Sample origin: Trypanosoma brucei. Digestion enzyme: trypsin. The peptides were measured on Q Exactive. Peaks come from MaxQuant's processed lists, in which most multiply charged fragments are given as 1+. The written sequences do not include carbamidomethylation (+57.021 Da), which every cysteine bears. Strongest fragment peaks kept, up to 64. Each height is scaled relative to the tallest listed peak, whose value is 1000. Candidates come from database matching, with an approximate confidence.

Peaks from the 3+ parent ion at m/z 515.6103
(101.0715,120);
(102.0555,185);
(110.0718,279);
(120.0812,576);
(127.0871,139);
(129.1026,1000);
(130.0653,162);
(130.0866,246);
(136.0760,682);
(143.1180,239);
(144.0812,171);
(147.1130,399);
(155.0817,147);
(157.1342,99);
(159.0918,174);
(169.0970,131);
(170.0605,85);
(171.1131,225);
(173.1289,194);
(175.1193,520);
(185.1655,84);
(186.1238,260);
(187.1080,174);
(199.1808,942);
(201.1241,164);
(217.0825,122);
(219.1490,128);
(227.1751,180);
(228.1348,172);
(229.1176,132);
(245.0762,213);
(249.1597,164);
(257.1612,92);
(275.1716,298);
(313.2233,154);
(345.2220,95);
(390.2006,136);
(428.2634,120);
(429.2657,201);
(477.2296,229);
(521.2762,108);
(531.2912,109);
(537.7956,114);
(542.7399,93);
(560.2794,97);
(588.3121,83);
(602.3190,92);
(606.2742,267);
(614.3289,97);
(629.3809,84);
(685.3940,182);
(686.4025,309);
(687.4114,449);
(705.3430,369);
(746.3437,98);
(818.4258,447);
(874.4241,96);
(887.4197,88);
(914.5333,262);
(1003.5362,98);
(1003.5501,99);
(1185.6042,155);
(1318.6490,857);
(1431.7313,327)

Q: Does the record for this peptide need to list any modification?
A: Yes, report deamidation on N12.

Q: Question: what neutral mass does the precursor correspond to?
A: Applying (m/z − 1.00728) × 3 yields 1543.809 Da.

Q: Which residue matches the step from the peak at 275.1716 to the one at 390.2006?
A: Delta = 115.0290; match: asparagine (N) with deamidation (residue mass 115.0269).

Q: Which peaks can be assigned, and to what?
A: 147.1130 y1 +K, 275.1716 y3 +GA, 390.2006 y4 +N(+0.98), 477.2296 y5 +S, 606.2742 y6 +E, 705.3430 y7 +V, 818.4258 y8 +L, 1003.5362 y10 +GK, 537.7956 y11^2 +A, 602.3190 y12^2 +E, 1318.6490 y13 +D, 1431.7313 y14 +L, 227.1751 b2 +LL, 129.1026 y1-H2O, 130.0866 y1-NH3, 201.1241 y2-NH3, 257.1612 y3-H2O, 1185.6042 y12-H2O, 199.1808 a2, 102.0555 E immonium

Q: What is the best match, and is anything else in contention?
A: LLDEAGKLVESN(+0.98)GAK (high)

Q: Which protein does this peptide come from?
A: arginine--tRNA ligase (Tb11.46.0008, Q386W0), residues 280 to 294.